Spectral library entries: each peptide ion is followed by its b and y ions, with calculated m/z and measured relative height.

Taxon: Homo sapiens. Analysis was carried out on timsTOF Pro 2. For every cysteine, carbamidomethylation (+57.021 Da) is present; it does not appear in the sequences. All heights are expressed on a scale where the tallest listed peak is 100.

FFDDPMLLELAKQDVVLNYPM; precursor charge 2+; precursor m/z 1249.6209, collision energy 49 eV
mass:247.111, RelativeIntensity:89, label:y2; mass:410.171, RelativeIntensity:100, label:b3; mass:410.174, RelativeIntensity:39, label:y3; mass:524.217, RelativeIntensity:19, label:y4; mass:525.198, RelativeIntensity:54, label:b4; mass:637.301, RelativeIntensity:69, label:y5
mass:736.370, RelativeIntensity:48, label:y6; mass:753.291, RelativeIntensity:19, label:b6; mass:866.375, RelativeIntensity:44, label:b7; mass:950.465, RelativeIntensity:54, label:y8; mass:979.459, RelativeIntensity:19, label:b8; mass:1108.502, RelativeIntensity:37, label:b9
mass:1206.619, RelativeIntensity:91, label:y10; mass:1221.586, RelativeIntensity:39, label:b10; mass:1292.623, RelativeIntensity:80, label:b11

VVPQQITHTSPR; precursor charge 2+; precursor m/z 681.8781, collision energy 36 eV
mass:272.172, RelativeIntensity:35, label:y2; mass:359.204, RelativeIntensity:73, label:y3; mass:460.251, RelativeIntensity:73, label:y4; mass:552.314, RelativeIntensity:31, label:b5; mass:597.310, RelativeIntensity:30, label:y5; mass:698.358, RelativeIntensity:66, label:y6
mass:811.442, RelativeIntensity:92, label:y7; mass:939.501, RelativeIntensity:32, label:y8; mass:1004.552, RelativeIntensity:15, label:b9; mass:1067.559, RelativeIntensity:69, label:y9; mass:1164.612, RelativeIntensity:100, label:y10

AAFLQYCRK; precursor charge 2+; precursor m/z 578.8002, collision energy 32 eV
mass:290.150, RelativeIntensity:83, label:b3; mass:403.234, RelativeIntensity:32, label:b4; mass:463.245, RelativeIntensity:10, label:y3; mass:531.293, RelativeIntensity:42, label:b5; mass:626.308, RelativeIntensity:100, label:y4; mass:754.366, RelativeIntensity:82, label:y5
mass:867.451, RelativeIntensity:67, label:y6; mass:1014.519, RelativeIntensity:25, label:y7

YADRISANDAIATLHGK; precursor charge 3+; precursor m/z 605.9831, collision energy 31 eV
mass:619.320, RelativeIntensity:29, label:b5; mass:626.362, RelativeIntensity:57, label:y6; mass:706.352, RelativeIntensity:100, label:b6; mass:739.446, RelativeIntensity:26, label:y7; mass:891.432, RelativeIntensity:26, label:b8; mass:1006.459, RelativeIntensity:52, label:b9

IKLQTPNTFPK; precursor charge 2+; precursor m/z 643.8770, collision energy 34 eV
mass:244.166, RelativeIntensity:18, label:y2; mass:355.270, RelativeIntensity:18, label:b3; mass:391.234, RelativeIntensity:100, label:y3; mass:483.329, RelativeIntensity:83, label:b4; mass:584.377, RelativeIntensity:38, label:b5; mass:606.325, RelativeIntensity:72, label:y5
mass:703.377, RelativeIntensity:17, label:y6; mass:795.472, RelativeIntensity:17, label:b7; mass:804.425, RelativeIntensity:80, label:y7; mass:932.484, RelativeIntensity:77, label:y8; mass:1045.568, RelativeIntensity:22, label:y9

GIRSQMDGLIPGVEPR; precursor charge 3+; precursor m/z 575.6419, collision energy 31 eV
mass:272.172, RelativeIntensity:52, label:y2; mass:327.682, RelativeIntensity:58, label:y6++; mass:401.214, RelativeIntensity:19, label:y3; mass:469.277, RelativeIntensity:19, label:y9++; mass:479.742, RelativeIntensity:20, label:b9++; mass:500.283, RelativeIntensity:49, label:y4
mass:542.305, RelativeIntensity:30, label:b5; mass:557.304, RelativeIntensity:22, label:y5; mass:584.811, RelativeIntensity:29, label:b11++; mass:654.357, RelativeIntensity:100, label:y6; mass:656.340, RelativeIntensity:23, label:y12++; mass:673.345, RelativeIntensity:19, label:b6
mass:767.441, RelativeIntensity:40, label:y7; mass:788.372, RelativeIntensity:9, label:b7; mass:845.393, RelativeIntensity:56, label:b8; mass:958.477, RelativeIntensity:45, label:b9; mass:1071.562, RelativeIntensity:17, label:b10

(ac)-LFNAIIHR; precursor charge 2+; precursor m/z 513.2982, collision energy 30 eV
mass:312.178, RelativeIntensity:58, label:y2; mass:425.262, RelativeIntensity:100, label:y3; mass:538.346, RelativeIntensity:78, label:y4; mass:609.383, RelativeIntensity:57, label:y5; mass:723.426, RelativeIntensity:82, label:y6; mass:870.494, RelativeIntensity:16, label:y7

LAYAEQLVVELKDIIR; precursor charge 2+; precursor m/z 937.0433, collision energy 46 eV
mass:401.287, RelativeIntensity:31, label:y3; mass:548.271, RelativeIntensity:100, label:b5; mass:644.409, RelativeIntensity:28, label:y5; mass:886.536, RelativeIntensity:87, label:y7; mass:985.604, RelativeIntensity:97, label:y8; mass:1084.672, RelativeIntensity:67, label:y9
mass:1197.757, RelativeIntensity:26, label:y10; mass:1525.895, RelativeIntensity:64, label:y13

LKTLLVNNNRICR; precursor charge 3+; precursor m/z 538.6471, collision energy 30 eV
mass:242.186, RelativeIntensity:26, label:b2; mass:335.150, RelativeIntensity:10, label:y2; mass:343.234, RelativeIntensity:16, label:b3; mass:448.234, RelativeIntensity:46, label:y3; mass:473.735, RelativeIntensity:37, label:y7++; mass:523.270, RelativeIntensity:55, label:y8++
mass:579.812, RelativeIntensity:50, label:y9++; mass:636.354, RelativeIntensity:100, label:y10++; mass:686.878, RelativeIntensity:66, label:y11++; mass:718.378, RelativeIntensity:39, label:y5; mass:750.925, RelativeIntensity:8, label:y12++; mass:782.513, RelativeIntensity:21, label:b7
mass:946.464, RelativeIntensity:21, label:y7; mass:1045.532, RelativeIntensity:34, label:y8

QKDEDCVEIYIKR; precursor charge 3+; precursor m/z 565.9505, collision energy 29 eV
mass:303.214, RelativeIntensity:96, label:y2; mass:416.298, RelativeIntensity:51, label:y3; mass:579.361, RelativeIntensity:65, label:y4; mass:692.445, RelativeIntensity:24, label:y5; mass:761.366, RelativeIntensity:63, label:b12++; mass:821.488, RelativeIntensity:100, label:y6